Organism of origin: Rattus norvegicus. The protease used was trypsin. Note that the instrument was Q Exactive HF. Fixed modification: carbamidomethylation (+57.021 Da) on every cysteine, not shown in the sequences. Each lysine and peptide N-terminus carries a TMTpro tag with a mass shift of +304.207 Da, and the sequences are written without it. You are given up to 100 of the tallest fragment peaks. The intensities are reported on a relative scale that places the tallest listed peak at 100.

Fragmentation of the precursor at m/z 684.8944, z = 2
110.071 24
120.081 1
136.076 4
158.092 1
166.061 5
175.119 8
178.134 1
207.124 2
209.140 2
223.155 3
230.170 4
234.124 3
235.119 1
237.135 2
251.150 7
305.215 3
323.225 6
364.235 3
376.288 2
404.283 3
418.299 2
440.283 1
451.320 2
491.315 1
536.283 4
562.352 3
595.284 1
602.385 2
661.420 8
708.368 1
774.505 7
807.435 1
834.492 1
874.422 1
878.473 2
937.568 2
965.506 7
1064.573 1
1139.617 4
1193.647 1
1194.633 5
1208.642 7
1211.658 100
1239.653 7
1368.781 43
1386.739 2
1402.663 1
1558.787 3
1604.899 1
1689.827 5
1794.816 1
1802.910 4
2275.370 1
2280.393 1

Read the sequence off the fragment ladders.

The precursor has m/z 684.8944 and charge 2+, which gives a neutral mass of 1367.774 Da.

Reading from the C-terminal end, the y series starts at water plus a proton (19.018):
y1 175.119: +156.101 = R
y(n) 595.284: +420.165 = a gap (residues unknown)
y(n) 708.368: +113.084 = L/I
y(n) 807.435: +99.067 = V
y(n) 878.473: +71.038 = A
y(n) 965.506: +87.033 = S
Step from the last y ion to MH+: 403.28 = V with the terminal +304.21

b series, reading in from the N-terminus, initial value a proton (1.007):
b1 404.283: +403.276 = V with the terminal +304.21
b2 491.315: +87.032 = S
b3 562.352: +71.037 = A
b4 661.420: +99.068 = V
b5 774.505: +113.085 = L/I
b6 937.568: +163.063 = Y
From the end of the b ladder to the whole peptide (MH+, less water): 413.20 = a gap (residues unknown)

Between the cleavages of b 937.568 and y 175.119, by the precursor mass: 257.10 = a gap (could be A + W, or C(+57.02) + P, or E + Q, in either order)

That gives VSAVLY<gap 257.10>R; these steps do not settle the rest. L is written for L/I.

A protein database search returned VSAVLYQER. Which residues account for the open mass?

257.10 = QE (calculated 257.101)
The peptide's calculated mass is 1367.773 Da.

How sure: very strong, 99%
Peak assignments: 136.076 is Y immonium, 158.092 is y1-NH3, 175.119 is y1, 305.215 is cleaved tag, 376.288 is a1, 404.283 is b1, 491.315 is b2, 562.352 is b3, 595.284 is y4, 661.420 is b4, 708.368 is y5, 774.505 is b5, 807.435 is y6, 878.473 is y7, 937.568 is b6, 965.506 is y8, 1368.781 is prec